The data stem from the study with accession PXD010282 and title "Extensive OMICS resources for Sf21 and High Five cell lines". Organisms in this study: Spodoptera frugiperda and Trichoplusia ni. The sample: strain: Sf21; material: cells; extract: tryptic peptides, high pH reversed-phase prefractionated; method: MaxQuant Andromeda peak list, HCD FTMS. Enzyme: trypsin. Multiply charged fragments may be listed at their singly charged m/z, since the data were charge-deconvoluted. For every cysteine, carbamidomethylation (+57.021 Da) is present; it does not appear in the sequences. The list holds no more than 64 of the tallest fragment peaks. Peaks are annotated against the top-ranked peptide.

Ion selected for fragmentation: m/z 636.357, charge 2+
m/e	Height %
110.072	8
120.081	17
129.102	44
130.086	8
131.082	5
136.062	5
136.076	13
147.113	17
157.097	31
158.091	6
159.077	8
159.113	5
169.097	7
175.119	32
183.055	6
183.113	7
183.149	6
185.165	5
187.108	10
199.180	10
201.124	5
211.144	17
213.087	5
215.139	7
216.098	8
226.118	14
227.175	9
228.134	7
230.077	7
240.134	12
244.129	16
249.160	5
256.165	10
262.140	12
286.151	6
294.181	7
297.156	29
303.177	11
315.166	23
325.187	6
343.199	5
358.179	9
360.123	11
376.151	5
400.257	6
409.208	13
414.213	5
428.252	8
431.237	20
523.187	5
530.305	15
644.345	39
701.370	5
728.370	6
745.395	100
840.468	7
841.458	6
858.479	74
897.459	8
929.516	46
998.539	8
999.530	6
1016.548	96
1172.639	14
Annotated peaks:
745.395 y6+
1016.548 y9+
858.479 y7+
929.516 y8+
129.102 a2+
644.345 y5+
175.119 y1+
157.097 b2+
297.156 int TNV-H2O
315.166 int TNV
431.237 y3+
244.129 int GVS
530.305 y4+
226.118 int GVS-H2O
1172.639 y11+
303.177 y2+
256.165 b3+
187.108 int VS
159.077 int SA
428.252 int LTNV
216.098 int TN
998.539 y9-H2O+
215.139 int LT
228.134 int VQ
840.468 y7-H2O+
169.097 int VS-H2O
999.530 y9-NH3+
841.458 y7-NH3+
158.091 y1-NH3+
286.151 y2-NH3+
728.370 y6-NH3+
325.187 b4-H2O+
343.199 b4+
414.213 y3-NH3+
131.082 int SA-CO
159.113 int VS-CO
Likeliest peptide: VGVSALTNVQQR (confidence 0.99)
Formula: C53H94N18O18; Monoisotopic mass: 1270.6993 Da; Share of listed intensity explained: 75%; Backbone bonds with an ion: 11 of 11; Neutral mass: 1270.699 Da; Order not shown by the fragments: none